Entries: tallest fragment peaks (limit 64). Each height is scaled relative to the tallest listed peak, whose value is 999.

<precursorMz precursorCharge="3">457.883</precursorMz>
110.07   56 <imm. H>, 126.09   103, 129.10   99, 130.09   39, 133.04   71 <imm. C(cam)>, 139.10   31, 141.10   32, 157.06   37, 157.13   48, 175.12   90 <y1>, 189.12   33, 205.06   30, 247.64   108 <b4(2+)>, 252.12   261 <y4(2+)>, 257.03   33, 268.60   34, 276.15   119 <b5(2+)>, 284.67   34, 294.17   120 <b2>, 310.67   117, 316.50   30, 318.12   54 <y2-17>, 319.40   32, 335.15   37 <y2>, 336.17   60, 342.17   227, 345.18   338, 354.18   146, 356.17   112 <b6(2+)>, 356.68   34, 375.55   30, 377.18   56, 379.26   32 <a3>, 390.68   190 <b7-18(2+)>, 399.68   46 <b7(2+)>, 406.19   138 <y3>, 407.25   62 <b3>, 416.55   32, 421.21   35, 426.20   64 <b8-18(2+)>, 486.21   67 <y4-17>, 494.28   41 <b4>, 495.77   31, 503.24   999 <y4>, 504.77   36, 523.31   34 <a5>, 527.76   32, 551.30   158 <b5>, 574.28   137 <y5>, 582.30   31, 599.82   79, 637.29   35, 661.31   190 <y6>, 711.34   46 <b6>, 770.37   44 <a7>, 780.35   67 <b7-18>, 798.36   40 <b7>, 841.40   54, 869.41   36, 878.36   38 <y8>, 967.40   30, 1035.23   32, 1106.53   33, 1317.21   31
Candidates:
  RHLSGC[Carbamidomethyl]SAPAC[Carbamidomethyl]R: 99%
Modifications: carbamidomethylation on C6 and carbamidomethylation on C11
Monoisotopic mass: 1370.6296 Da
Bonds covered: 10 of 11
Stretches of unproven order: R1-H2

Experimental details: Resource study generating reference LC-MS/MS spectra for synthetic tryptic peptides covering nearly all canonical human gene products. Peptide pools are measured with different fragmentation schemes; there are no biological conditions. Experimental condition: run type: standard. Dissociation method: HCD. Origin: chemical peptide synthesis.